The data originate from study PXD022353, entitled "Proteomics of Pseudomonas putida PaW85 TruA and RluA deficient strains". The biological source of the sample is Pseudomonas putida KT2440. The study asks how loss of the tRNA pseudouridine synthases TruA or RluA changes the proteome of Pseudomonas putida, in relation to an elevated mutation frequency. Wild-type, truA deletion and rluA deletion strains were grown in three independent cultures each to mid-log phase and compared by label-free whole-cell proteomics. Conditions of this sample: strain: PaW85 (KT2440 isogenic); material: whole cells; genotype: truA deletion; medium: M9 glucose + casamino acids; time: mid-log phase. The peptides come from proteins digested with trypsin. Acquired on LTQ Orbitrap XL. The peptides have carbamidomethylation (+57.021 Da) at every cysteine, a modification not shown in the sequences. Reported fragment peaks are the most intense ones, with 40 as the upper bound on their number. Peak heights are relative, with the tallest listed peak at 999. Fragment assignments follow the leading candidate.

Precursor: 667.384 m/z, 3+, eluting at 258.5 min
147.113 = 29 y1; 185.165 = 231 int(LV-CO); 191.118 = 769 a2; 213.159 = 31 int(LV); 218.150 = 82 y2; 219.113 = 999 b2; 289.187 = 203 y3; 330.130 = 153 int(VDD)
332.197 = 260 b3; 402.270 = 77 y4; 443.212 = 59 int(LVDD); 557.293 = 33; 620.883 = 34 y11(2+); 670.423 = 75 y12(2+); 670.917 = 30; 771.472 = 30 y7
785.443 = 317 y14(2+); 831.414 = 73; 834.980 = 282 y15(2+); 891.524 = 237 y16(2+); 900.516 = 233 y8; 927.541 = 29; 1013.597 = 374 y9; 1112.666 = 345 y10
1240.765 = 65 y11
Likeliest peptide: FALVDDVKVLEQQLLAAK
Estimated probability: 99%
Formula: C92H154N22O27 | Monoisotopic mass: 1999.1354 Da | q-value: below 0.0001 | Observed mass: 1999.130 Da